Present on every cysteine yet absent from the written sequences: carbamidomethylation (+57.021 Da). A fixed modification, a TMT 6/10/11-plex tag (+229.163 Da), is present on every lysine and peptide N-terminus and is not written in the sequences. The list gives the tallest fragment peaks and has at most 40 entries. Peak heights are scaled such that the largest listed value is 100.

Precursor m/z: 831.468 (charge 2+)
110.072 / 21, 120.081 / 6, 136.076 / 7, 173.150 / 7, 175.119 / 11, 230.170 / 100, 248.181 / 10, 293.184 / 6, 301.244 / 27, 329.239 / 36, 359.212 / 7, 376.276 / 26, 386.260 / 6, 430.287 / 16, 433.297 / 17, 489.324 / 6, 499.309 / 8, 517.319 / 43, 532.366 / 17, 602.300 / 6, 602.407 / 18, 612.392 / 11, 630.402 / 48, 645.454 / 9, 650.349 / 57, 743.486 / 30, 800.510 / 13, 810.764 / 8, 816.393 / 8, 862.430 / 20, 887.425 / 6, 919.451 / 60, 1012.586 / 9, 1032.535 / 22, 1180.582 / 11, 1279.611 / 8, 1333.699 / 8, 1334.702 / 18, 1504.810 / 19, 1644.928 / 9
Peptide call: VTSIIGPN[+0.9840]GCGK
Posterior probability: 99%
Formula: C66[13C]8H126N16[15N]2O22S
Bonds covered: 9 of 11
Observed mass: 1660.921 Da
Peak annotations: cleaved tag at 230.170; y(7) at 919.451; y(4) at 650.349; b(4) at 630.402; b(3) at 517.319; b(1) at 329.239; b(5) at 743.486; a(1) at 301.244; y(1) at 376.276; y(8) at 1032.535; y(6) at 862.430; a(4) at 602.407; y(2) at 433.297; b(2) at 430.287; b(6) at 800.510; b(4)-H2O at 612.392; b(8) at 1012.586; b(3)-H2O at 499.309; y(11) at 1333.699; a(3) at 489.324

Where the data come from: The sample is from Staphylococcus aureus. Experimental condition: tmt mix: ticagrelor doses and temperatures (2D thermal proteome profiling). enzyme=trypsin. The instrument used was Q Exactive.